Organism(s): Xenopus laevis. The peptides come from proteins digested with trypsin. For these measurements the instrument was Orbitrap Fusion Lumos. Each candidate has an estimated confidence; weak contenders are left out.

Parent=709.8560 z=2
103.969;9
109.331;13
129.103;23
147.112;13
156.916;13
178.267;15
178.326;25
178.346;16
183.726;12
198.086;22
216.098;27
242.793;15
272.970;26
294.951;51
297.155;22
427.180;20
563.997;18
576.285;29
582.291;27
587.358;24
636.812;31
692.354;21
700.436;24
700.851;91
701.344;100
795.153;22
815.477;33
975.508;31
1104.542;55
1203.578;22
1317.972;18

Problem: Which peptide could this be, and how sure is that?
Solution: {"QSVEC[Carbamidomethyl]DINGLRK": "confident, 99%"}

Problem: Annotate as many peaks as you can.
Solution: 129.103 = y1-H2O | 147.112 = y1 | 198.086 = b2-H2O | 216.098 = b2 | 297.155 = b3-H2O | 427.180 = b4-NH3 | 587.358 = y5 | 636.812 = b11++ | 700.436 = y6 | 700.851 = p-H2O++ | 701.344 = p-NH3++ | 815.477 = y7 | 975.508 = y8 | 1104.542 = y9

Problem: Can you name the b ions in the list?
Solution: b2 and b11.

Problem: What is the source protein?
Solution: Keratin, type I cytoskeletal 19 (krt19.S, Q05AX6), residues 216 to 227 (other genes whose proteins hold it: 3).